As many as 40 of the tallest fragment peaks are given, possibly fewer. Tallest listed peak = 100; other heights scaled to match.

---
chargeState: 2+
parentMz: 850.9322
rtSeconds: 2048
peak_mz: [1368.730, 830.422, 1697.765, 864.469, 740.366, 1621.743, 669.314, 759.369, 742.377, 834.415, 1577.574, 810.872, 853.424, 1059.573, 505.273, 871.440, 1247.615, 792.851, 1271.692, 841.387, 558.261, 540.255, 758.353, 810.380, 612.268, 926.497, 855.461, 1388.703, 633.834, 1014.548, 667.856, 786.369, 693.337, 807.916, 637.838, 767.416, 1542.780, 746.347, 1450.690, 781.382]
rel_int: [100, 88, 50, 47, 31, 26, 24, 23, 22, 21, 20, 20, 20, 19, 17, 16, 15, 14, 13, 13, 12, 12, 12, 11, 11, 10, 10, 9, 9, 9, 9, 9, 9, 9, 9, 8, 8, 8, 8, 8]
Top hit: SVELEEALPLTTAEGAA, possible
Identified fragments: 669.31 is b6-H2O+, 758.35 is b7+, 830.42 is y9+, 853.42 is b8-H2O+, 871.44 is b8+, 1014.55 is y11+

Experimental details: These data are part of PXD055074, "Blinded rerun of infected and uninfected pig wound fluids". Sample organism: Sus scrofa domesticus. Sample details: material: wound fluid from dressing; time: 24 hours post infection (day 1); extract: endogenous peptides (30 kDa filtrate). Proteolytic enzyme: trypsin. Instrument used: timsTOF HT.